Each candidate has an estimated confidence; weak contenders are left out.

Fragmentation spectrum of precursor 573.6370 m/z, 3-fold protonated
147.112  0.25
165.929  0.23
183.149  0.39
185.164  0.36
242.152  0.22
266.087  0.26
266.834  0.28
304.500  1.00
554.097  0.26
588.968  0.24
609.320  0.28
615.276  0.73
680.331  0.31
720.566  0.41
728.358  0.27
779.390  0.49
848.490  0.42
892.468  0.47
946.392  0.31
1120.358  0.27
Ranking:
  VQSDGQIVLVDDW(kyn)IK, probability 0.35
Annotated peaks: y1 at 147.112, b6 at 615.276, y5 at 680.331, b7 at 728.358, y6 at 779.390, y7 at 892.468

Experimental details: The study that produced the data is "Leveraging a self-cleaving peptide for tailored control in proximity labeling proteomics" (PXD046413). The material is from Homo sapiens. Sample details: material: cells; extract: streptavidin pull-down of biotinylated proteins. Protease used: trypsin. Mass spectrometer: Q Exactive HF. These are deconvoluted peaks, so an ion of higher charge, the precursor included, can appear at its 1+ m/z.